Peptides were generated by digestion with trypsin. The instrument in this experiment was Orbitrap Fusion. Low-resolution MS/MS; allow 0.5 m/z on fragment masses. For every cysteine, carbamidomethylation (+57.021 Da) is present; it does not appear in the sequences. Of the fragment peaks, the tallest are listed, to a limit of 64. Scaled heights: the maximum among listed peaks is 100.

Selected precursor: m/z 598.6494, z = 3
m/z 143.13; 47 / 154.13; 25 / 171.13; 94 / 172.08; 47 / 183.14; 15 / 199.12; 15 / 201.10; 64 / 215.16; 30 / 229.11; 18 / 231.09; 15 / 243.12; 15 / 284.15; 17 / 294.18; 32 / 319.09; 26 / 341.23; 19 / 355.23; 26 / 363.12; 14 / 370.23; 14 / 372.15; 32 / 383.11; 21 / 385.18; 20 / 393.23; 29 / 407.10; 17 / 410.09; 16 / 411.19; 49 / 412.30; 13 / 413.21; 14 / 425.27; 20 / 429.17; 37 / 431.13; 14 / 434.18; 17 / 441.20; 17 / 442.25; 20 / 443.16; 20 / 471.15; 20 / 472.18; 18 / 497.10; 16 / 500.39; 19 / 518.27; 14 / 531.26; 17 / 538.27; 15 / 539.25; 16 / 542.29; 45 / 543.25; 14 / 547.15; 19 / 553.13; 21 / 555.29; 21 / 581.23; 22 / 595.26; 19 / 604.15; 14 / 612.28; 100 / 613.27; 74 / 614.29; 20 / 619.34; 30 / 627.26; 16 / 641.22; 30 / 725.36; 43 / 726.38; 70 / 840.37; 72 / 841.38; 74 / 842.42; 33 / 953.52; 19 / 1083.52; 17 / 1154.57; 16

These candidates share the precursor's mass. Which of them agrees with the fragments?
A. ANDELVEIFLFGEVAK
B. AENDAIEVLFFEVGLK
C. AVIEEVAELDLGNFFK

Answer: C

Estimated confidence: near certain, 99%
Peaks accounted for:
612.28: y5
171.13: b2
841.38: b8
840.37: y7
143.13: a2
542.29: b5
725.36: y6
842.42: b8 13C
294.18: y2
641.22: b6
555.29: y4
385.18: a4
953.52: y8
595.26: y5-NH3
284.15: b3
441.20: y3
627.26: y11²⁺
538.27: y4-NH3
413.21: b4
543.25: b5 13C